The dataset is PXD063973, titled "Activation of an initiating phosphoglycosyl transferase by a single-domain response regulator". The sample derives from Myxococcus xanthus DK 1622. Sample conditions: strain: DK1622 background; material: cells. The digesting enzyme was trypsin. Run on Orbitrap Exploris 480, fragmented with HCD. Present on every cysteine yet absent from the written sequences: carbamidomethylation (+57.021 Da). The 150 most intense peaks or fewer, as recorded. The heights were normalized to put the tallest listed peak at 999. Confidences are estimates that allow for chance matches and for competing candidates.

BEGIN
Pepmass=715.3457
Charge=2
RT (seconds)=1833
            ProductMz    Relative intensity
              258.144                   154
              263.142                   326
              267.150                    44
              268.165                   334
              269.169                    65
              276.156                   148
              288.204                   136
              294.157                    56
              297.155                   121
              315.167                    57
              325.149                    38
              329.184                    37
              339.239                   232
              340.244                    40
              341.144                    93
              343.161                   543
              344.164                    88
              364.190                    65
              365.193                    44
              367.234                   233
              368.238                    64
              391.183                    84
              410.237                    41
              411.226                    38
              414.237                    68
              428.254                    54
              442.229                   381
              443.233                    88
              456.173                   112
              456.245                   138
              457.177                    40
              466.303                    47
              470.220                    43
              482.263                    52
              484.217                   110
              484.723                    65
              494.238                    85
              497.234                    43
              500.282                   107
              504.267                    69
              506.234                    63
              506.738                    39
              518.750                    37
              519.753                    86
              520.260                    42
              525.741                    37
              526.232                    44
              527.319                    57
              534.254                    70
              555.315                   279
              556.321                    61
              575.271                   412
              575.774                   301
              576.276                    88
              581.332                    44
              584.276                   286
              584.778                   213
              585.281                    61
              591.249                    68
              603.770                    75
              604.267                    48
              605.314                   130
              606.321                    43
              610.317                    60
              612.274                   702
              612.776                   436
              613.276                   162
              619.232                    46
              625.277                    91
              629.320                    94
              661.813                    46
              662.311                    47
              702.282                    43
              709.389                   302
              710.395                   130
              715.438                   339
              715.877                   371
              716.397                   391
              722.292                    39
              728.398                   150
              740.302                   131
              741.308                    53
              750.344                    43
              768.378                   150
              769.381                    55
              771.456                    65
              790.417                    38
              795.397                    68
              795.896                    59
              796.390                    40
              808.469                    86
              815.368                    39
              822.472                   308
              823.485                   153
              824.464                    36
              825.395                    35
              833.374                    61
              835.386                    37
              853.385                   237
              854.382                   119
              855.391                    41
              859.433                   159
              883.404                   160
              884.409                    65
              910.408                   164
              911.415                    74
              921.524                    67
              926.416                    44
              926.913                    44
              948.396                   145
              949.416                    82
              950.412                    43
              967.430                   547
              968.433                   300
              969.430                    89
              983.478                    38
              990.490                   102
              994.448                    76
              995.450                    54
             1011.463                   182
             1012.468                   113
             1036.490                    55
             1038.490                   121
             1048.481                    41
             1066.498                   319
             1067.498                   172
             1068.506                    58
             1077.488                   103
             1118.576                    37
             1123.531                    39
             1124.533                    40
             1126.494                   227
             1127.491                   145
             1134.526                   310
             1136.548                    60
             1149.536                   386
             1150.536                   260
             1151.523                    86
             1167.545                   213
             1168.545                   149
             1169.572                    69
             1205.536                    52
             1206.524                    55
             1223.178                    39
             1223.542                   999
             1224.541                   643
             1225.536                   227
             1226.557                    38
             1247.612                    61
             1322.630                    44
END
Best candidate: VGHAEMDLGGVTLM, secure, 99%
PTMs: none
Formula: C60H100N16O20S2
Calculated monoisotopic mass: 1428.6741 Da
Precursor error: +1.9 ppm
Share of listed intensity explained: 33%
Bonds covered: 9 of 13
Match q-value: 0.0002
Protein: Glyoxalase family protein (MXAN_5527, Q1D103)
Location: 54-67
Termini: one end was not made by the enzyme
Order taken from the database: V1-H3, A4-E5, L13-M14
Interpreted peaks:
- GVT internal, 258.144
- y2, 263.142
- b3, 294.157
- GGVT internal, 315.167
- DLGG internal, 343.161
- DLGG internal isotope, 344.164
- y3, 364.190
- b10++, 484.217
- b10++ isotope, 484.723
- b5, 494.238
- b12-H2O++, 575.271
- b12-H2O++ isotope, 575.774
- b12-H2O++ 2nd isotope, 576.276
- b12++, 584.276
- b12++ isotope, 584.778
- b12++ 2nd isotope, 585.281
- b6, 625.277
- b7-H2O, 722.292
- b7, 740.302
- b7 isotope, 741.308
- a8, 825.395
- b8, 853.385
- b8 isotope, 854.382
- b8 2nd isotope, 855.391
- b9, 910.408
- b9 isotope, 911.415
- b10-H2O, 949.416
- b10-H2O isotope, 950.412
- b10, 967.430
- b10 isotope, 968.433
- b10 2nd isotope, 969.430
- b11-H2O, 1048.481
- b11, 1066.498
- b11 isotope, 1067.498
- b11 2nd isotope, 1068.506
- b12-H2O, 1149.536
- b12-H2O isotope, 1150.536
- b12, 1167.545
- b12 isotope, 1168.545